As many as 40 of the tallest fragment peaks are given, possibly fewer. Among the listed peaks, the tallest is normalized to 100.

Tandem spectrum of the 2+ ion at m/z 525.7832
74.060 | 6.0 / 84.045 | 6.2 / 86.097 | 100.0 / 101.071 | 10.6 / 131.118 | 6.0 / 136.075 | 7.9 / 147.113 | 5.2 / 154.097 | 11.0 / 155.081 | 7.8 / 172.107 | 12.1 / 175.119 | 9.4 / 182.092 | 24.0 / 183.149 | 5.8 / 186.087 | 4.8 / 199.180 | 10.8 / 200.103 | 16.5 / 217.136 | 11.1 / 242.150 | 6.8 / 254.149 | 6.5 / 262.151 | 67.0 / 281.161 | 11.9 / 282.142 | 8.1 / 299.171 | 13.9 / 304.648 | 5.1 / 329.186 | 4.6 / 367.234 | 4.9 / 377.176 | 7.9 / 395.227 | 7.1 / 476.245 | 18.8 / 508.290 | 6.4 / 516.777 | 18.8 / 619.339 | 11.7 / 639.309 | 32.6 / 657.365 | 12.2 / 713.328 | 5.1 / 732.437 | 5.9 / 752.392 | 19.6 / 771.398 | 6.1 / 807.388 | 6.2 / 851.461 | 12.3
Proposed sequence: QAVLYVDSR
Posterior probability: 99%
Lower-ranked matches: none found
PTMs: none
Formula: C46H75N13O15
Mass error: +1.2 ppm
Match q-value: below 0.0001
Species: Mus musculus
Residues the ladder does not order: Q1-A2
Peak labels:
immonium L/I 86.10
y2 262.15
y5 639.31
b2-H2O 182.09
y6 752.39
y4 476.25
p-H2O^2+ 516.78
b2 200.10
b3 299.17
y7 851.46
b6-NH3 657.37
a2 172.11
b3-H2O 281.16
a1 101.07
y1 175.12
b3-NH3 282.14
immonium Y 136.08
y3 377.18
b4-NH3 395.23
immonium Q-NH3 84.05
b7-H2O 771.40

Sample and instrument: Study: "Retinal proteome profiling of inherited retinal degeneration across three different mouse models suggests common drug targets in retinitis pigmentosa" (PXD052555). Sample from Mus musculus. Sample conditions: material: retina; genotype: Pde6b rd10 homozygous; health: retinitis pigmentosa model; time: postnatal day 38; setting: dark rearing to postnatal day 28, then cyclic light rearing for 9 days; sex: male. The proteins underwent trypsin digestion. Setup: Q Exactive, HCD.